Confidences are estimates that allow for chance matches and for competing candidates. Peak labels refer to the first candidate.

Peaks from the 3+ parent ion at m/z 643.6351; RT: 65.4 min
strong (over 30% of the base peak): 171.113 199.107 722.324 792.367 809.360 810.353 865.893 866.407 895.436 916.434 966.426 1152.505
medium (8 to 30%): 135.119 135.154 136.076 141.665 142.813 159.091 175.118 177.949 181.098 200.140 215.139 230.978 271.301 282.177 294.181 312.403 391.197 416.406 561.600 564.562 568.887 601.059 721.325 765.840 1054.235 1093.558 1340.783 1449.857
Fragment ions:
- 175.118: y1 +R
- 721.325: y6
- 792.367: y7 +A
- 966.426: y9 +SS
- 1152.505: y10 +W
- 722.324: y13^2+ +PGH
- 765.840: y14^2+ +S
- 809.360: y15^2+ +S
- 865.893: y16^2+ +L
- 916.434: y17^2+ +T
- 199.107: b2 +PT
- 181.098: b2-18
- 294.181: b3-18
- 171.113: a2
- 215.139: int TL
- 159.091: imm. W
Top hit: PTLSSPGHWSSAGC(cam)ETVR, near certain
Modifications: carbamidomethylation on C14 | Chemical formula: C81H125N25O28S | Calculated mass: 1927.8847 Da | Mass error: -0.6 ppm | From protein: Adhesion G-protein coupled receptor G1 (ADGRG1, Q9Y653) | Protein positions: 353-370 | Protein's organism: Homo sapiens | Residues the ladder does not order: P6-H8, G13-V17

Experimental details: The sample comes from Homo sapiens. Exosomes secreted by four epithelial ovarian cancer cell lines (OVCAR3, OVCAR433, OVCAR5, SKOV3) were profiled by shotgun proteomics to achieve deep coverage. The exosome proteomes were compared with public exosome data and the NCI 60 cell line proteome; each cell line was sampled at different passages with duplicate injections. Exosomes isolated from cell line culture supernatants, efficiently solubilized and digested; LC-MS/MS on a Q Exactive. Sample details: strain: OVCAR3; material: exosomes from cell culture; health: epithelial ovarian cancer; method: Q Exactive LC-MS/MS. Fragmentation by HCD.